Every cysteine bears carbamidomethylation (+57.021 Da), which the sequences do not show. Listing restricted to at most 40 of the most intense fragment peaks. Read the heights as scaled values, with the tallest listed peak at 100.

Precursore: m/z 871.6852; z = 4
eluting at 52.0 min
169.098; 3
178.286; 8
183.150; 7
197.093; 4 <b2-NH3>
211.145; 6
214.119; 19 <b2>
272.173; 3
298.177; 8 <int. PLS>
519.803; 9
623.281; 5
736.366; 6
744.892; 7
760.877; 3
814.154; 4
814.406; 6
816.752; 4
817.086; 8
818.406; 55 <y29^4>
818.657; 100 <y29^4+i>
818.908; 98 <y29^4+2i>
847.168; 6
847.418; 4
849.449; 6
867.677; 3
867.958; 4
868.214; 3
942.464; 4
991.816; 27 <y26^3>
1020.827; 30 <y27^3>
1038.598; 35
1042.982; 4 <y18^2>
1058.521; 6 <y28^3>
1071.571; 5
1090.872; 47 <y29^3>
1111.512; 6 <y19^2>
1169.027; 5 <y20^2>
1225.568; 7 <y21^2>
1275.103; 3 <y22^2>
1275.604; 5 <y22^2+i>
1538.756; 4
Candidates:
1. VNPLSPVDLVIDHSVTVDRFGDDEAFEENVR (prob. 90%)
Modifications: none | Elemental formula: C152H235N41O53 | Error: +4.7 ppm | Explained intensity: 73% | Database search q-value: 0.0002 | Taxon: Escherichia coli | Neutral mass: 3482.712 Da | Residues the ladder does not order: V1-N2, P6-L9, S14-R31

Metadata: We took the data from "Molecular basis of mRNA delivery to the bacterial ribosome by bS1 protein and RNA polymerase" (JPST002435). Sample from Escherichia coli. Experimental condition: fraction: peptide SEC fraction 6. Digestion: trypsin. MS instrument: Orbitrap Fusion Lumos | fragmentation: HCD.